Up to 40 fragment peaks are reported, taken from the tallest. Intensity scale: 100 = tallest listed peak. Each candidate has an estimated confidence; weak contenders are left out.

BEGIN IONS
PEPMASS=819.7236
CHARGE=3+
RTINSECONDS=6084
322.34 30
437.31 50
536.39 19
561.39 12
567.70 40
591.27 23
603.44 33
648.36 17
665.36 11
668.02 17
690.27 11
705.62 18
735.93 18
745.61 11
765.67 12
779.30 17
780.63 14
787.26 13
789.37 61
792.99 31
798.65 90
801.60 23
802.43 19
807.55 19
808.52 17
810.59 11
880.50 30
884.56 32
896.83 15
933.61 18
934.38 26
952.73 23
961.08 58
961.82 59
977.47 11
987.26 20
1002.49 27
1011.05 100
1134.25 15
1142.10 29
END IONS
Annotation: 322.34 = y(2), 437.31 = y(3), 536.39 = y(4), 665.36 = y(5), 779.30 = y(6), 880.50 = y(7), 735.93 = y(12)++, 561.39 = b(3), 705.62 = b(5), 603.44 = b(10)++, 668.02 = b(11)++, 789.37 = b(13)++, 961.82 = b(16)++, 1011.05 = b(17)++, 1142.10 = b(19)++, 780.63 = b(13)-H2O++, 952.73 = b(16)-H2O++, 648.36 = b(4) or y(5)-NH3
Interpretation: [TMT6plex]-AM[Oxidation]LSGPGQFAENETNEVN[Deamidated]FR (prob. 90%); else [TMT6plex]-AMLSGP[Oxidation]GQFAENETNEVN[Deamidated]FR (prob. 5%)
Positional isomers that this scan does not fully resolve.
PTMs: a TMT 6/10/11-plex tag on the N-terminus, oxidation on M2 and deamidation on N18
Formula: C102[13C]4H162N27[15N]O37S
Precursor mass error: +0.4 ppm
Explained intensity: 51%
Bond coverage: 12 of 19
Species: Homo sapiens
Precursor neutral mass: 2456.149 Da

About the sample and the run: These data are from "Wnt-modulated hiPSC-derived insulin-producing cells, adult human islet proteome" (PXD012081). Organism of origin: Homo sapiens. Sample details: run type: fraction series; material: hiPSC-derived pancreatic endocrine cells and adult pancreatic islets (mixed in TMT pool); extract: basic pH reversed-phase peptide fraction. Peptides were generated by digestion with trypsin. MS2 spectra: CID, acquired on Orbitrap Fusion. The fragment scans are low resolution (about ±0.5 m/z).